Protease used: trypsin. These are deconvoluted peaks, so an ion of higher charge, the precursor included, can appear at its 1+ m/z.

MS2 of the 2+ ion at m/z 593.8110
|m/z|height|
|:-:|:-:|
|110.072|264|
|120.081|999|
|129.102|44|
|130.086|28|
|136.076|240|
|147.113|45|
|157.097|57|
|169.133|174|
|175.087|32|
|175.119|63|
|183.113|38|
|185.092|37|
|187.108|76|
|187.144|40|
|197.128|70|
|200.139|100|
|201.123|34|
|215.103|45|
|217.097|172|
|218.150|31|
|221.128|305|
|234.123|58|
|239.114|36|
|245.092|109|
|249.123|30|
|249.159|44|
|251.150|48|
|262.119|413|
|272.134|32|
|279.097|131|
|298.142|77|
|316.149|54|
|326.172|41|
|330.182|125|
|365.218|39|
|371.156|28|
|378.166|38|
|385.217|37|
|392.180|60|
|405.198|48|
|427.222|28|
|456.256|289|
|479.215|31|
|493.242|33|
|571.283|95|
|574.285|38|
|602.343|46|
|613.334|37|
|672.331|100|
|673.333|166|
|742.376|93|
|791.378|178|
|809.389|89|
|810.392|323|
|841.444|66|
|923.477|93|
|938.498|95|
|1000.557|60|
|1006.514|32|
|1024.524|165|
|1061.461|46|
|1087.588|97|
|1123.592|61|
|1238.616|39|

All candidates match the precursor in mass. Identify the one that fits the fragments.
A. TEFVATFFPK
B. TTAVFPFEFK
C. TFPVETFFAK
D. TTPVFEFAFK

Candidate C. Ion matches (b and y): 2 for A, 1 for B, 9 for C and 2 for D.

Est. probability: 99%
Peak identities:
- y1, 147.113
- y2, 218.150
- y3, 365.218
- y5, 613.334
- y6, 742.376
- y7, 841.444
- y8, 938.498
- b2, 249.123
- b5, 574.285
- y1-H2O, 129.102
- y1-NH3, 130.086
- y2-H2O, 200.139
- y2-NH3, 201.123
- a2, 221.128
- int PVE, 326.172
- int ETF, 378.166
- int PVET, 427.222
- imm. F, 120.081